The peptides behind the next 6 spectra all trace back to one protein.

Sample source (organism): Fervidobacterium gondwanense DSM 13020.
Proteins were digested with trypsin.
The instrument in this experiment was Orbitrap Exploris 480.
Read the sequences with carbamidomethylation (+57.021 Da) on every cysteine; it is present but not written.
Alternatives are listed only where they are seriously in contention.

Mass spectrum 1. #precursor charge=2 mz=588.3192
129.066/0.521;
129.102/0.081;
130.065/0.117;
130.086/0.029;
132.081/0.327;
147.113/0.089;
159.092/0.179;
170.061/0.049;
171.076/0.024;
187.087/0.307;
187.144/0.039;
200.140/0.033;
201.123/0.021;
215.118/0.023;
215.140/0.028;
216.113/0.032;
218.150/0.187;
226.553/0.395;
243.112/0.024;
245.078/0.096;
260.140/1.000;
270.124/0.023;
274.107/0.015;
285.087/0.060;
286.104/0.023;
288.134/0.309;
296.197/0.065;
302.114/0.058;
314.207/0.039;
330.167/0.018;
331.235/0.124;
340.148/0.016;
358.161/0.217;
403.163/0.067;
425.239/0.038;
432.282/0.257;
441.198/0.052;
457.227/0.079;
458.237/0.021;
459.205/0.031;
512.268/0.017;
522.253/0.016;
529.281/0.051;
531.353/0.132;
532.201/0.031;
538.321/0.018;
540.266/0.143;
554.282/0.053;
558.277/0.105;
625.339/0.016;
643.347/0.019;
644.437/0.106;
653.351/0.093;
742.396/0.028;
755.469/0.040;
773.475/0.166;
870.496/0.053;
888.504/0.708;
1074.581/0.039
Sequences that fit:
1. TWDELVTIAK | 99%
Fragment ions:
129.102 y1-H2O+
130.086 y1-NH3+
147.113 y1+
159.092 imm W
187.144 internal TI-CO
200.140 y2-H2O+
201.123 y2-NH3+
215.140 internal TI
218.150 y2+
245.078 internal DE
260.140 a2+
270.124 b2-H2O+
288.134 b2+
302.114 internal WD
314.207 y3-NH3+
331.235 y3+
340.148 internal DEL-H2O
358.161 internal DEL
403.163 b3+
432.282 y4+
457.227 internal DELV
529.281 y9-NH3++
531.353 y5+
532.201 b4+
644.437 y6+
755.469 y7-H2O+
773.475 y7+
870.496 y8-H2O+
888.504 y8+
1074.581 y9+

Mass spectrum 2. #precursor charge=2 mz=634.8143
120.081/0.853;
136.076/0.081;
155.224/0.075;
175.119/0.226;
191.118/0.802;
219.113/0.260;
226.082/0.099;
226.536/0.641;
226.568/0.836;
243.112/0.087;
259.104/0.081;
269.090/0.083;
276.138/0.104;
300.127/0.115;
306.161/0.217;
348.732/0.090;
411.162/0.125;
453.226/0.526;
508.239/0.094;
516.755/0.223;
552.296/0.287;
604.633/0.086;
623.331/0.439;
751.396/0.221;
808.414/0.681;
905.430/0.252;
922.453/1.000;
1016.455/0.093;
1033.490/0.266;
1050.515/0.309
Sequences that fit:
1. AFQNGQAVFMR | 99%
Fragment ions:
120.081 imm F
175.119 y1+
191.118 a2+
219.113 b2+
306.161 y2+
453.226 y3+
552.296 y4+
623.331 y5+
751.396 y6+
808.414 y7+
905.430 y8-NH3+
922.453 y8+
1033.490 y9-NH3+
1050.515 y9+

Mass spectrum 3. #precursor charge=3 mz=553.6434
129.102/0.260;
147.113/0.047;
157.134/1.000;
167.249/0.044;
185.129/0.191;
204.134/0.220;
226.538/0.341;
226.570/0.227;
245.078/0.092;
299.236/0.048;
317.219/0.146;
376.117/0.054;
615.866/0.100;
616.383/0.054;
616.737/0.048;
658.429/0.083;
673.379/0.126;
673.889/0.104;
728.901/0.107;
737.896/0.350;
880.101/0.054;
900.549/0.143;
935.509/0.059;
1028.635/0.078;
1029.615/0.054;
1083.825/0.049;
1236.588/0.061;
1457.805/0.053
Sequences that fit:
1. AIEDMAKELNKVLGK | 99%
Fragment ions:
129.102 y1-H2O+
147.113 y1+
157.134 a2+
185.129 b2+
204.134 y2+
245.078 internal ED
317.219 y3+
376.117 internal EDM
615.866 y11++
658.429 y6+
673.379 y12++
728.901 y13-H2O++
737.896 y13++
900.549 y8+
1028.635 y9+

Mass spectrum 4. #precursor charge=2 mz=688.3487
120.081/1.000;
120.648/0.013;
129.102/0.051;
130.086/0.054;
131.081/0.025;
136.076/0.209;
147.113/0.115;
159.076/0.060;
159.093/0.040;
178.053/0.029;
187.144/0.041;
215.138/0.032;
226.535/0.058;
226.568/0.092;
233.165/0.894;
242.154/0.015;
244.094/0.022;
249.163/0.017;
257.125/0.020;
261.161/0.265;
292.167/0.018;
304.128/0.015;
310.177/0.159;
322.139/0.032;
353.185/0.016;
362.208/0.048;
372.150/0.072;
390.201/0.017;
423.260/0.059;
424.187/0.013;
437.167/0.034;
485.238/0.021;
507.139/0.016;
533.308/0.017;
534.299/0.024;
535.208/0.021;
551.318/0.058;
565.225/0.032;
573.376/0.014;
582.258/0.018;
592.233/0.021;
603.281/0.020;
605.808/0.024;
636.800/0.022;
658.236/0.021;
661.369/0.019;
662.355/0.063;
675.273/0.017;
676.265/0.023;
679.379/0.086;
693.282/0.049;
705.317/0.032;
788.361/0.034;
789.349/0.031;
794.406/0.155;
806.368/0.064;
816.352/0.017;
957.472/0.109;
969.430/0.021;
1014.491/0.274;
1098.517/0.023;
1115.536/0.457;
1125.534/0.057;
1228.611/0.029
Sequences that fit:
1. FLTGYDQQLYK | 99%
Fragment ions:
120.081 imm F
129.102 y1-H2O+
130.086 y1-NH3+
131.081 internal TG-CO
136.076 imm Y
147.113 y1+
159.076 internal TG
187.144 internal LT-CO
215.138 internal LT
233.165 a2+
244.094 internal DQ
257.125 internal QQ
261.161 b2+
292.167 y2-H2O+
304.128 internal TGY-H2O
310.177 y2+
322.139 internal TGY
362.208 b3+
372.150 internal DQQ
423.260 y3+
437.167 internal TGYD
485.238 internal DQQL
533.308 y4-H2O+
534.299 y4-NH3+
551.318 y4+
605.808 y10-H2O++
662.355 y5-NH3+
679.379 y5+
794.406 y6+
957.472 y7+
1014.491 y8+
1098.517 y9-NH3+
1115.536 y9+
1228.611 y10+

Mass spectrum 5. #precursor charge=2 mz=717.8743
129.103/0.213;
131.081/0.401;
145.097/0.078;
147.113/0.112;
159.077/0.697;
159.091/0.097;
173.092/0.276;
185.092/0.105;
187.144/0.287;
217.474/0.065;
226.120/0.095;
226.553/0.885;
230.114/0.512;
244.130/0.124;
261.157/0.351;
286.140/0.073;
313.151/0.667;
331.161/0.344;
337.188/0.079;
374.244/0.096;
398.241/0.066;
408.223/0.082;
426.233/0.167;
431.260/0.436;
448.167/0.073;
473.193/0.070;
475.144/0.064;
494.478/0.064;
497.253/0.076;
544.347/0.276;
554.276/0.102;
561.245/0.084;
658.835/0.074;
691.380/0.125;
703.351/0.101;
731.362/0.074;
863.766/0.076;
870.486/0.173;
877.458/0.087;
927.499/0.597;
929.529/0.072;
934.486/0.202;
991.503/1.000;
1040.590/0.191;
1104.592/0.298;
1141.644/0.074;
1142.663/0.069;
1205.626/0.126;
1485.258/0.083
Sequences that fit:
1. SAATLGGWM[Oxidation]LGINK | 99%
Fragment ions:
129.103 y1-H2O+
131.081 a2+
145.097 internal AT-CO
147.113 y1+
159.077 b2+
159.091 imm W
173.092 internal AT
230.114 b3+
244.130 y2-NH3+
261.157 y2+
313.151 b4-H2O+
331.161 b4+
374.244 y3+
398.241 internal LGIN
426.233 b5-H2O+
431.260 y4+
448.167 internal GGWM[Oxidation]
544.347 y5+
691.380 y6+
870.486 y8-CH4SO+
877.458 y7+
934.486 y8+
991.503 y9+
1040.590 y10-CH4SO+
1104.592 y10+
1141.644 y11-CH4SO+
1205.626 y11+

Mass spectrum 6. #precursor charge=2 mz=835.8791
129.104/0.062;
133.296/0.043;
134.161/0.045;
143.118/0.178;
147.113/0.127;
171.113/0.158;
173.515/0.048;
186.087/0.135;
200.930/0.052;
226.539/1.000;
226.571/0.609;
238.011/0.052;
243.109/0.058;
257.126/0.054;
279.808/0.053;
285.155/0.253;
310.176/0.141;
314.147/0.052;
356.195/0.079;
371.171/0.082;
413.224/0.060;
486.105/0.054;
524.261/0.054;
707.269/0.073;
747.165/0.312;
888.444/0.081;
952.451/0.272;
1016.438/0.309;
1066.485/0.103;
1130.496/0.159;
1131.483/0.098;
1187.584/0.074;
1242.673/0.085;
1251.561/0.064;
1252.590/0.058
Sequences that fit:
1. AVNAGQNPTM[Oxidation]M[Oxidation]DVYK | 99%
Fragment ions:
129.104 y1-H2O+
143.118 a2+
147.113 y1+
171.113 b2+
243.109 internal NAG
257.126 internal AGQ
285.155 b3+
310.176 y2+
356.195 b4+
371.171 internal NAGQ
952.451 y8-CH4SO+
1016.438 y8+
1066.485 y9-CH4SO+
1130.496 y9+
1251.561 y11-CH4SO+

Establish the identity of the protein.
Carbohydrate ABC transporter substrate-binding protein, CUT1 family (SAMN02745226_00049, A0A1M7RR52).

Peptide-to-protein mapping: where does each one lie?
TWDELVTIAK (156-165), AFQNGQAVFMR (248-258), SAATLGGWMLGINK (292-305), FLTGYDQQLYK (321-331), AVNAGQNPTMMDVYK (332-346), AIEDMAKELNKVLGK (400-414).

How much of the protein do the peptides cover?
76 out of 414 residues (18%).